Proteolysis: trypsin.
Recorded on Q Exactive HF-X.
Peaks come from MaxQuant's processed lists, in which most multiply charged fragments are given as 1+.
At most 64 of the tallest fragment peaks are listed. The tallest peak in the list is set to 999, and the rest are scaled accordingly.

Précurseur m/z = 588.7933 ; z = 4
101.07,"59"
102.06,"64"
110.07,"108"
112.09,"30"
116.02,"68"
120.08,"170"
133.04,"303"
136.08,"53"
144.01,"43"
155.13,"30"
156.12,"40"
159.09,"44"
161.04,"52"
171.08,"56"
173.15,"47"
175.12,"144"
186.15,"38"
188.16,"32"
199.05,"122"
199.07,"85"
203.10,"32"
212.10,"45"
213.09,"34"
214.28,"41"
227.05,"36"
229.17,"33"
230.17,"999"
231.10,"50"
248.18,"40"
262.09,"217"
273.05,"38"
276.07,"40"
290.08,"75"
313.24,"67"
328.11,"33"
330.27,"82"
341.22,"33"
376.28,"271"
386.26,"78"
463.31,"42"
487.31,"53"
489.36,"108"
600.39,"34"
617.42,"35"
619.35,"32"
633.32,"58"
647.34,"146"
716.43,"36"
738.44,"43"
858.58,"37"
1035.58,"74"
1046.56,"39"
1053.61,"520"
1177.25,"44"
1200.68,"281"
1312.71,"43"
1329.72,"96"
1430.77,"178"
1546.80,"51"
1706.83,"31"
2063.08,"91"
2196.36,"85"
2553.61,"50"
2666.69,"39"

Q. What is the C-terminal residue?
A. It is arginine (R).

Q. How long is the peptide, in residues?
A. A total of 14 residues.

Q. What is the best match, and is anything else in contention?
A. C[Carbamidomethyl]EK[TMT6plex]C[Carbamidomethyl]DTEFPNFK[TMT6plex]YR (99%)

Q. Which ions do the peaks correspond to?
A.
imm(E)	102.06
imm(R-NH3)	112.09
imm(F)	120.08
a1	133.04
imm(Y)	136.08
y1	175.12
intact tag	230.17
a2	262.09
b2	290.08
a3	619.35
int K[TMT6plex]C[Carbamidomethyl]D	633.32
b3	647.34
int PNFK[TMT6plex]	716.43
y6	1053.61
y7	1200.68
y8	1329.72
y9	1430.77
y12	2063.08